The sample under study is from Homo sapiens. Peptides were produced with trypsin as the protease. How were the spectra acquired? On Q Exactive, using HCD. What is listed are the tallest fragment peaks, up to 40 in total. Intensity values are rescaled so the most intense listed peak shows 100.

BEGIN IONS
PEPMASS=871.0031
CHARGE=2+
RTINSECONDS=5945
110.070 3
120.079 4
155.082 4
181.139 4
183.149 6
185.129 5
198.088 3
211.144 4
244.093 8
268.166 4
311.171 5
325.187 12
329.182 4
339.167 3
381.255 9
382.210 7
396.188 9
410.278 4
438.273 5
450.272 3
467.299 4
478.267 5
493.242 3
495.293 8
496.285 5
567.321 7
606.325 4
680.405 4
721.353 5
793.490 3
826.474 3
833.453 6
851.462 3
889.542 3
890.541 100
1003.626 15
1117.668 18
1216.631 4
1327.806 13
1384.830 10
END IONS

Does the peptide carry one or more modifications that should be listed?
Yes, specifically a heavy SILAC label on R17.

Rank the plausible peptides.
EGGLGPLNIPLLADVTR[Label:13C(6)]
How sure: 99%

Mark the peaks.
{"181.139": "y1", "381.255": "y3", "496.285": "y4", "567.321": "y5", "680.405": "y6", "793.490": "y7", "890.541": "y8", "1003.626": "y9", "1117.668": "y10", "1327.806": "y12", "1384.830": "y13", "244.093": "b3", "851.462": "b9", "339.167": "b4-H2O", "396.188": "b5-H2O", "493.242": "b6-H2O", "606.325": "b7-H2O", "721.353": "b8-NH3", "833.453": "b9-H2O", "155.082": "internal GP", "183.149": "internal PL-CO", "185.129": "internal LA", "211.144": "internal PL", "268.166": "internal LGP", "325.187": "internal PLN", "382.210": "internal GPLN", "438.273": "internal PLNI"}

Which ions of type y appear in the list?
y1, y3, y4, y5, y6, y7, y8, y9, y10, y12 and y13.

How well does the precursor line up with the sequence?
Compared with the calculated m/z (871.0011), the error amounts to +2.3 ppm.

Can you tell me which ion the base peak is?
Ion: y8. m/z: 890.541. Corresponds to the last 8 residues (PLLADVTR), charge 1+.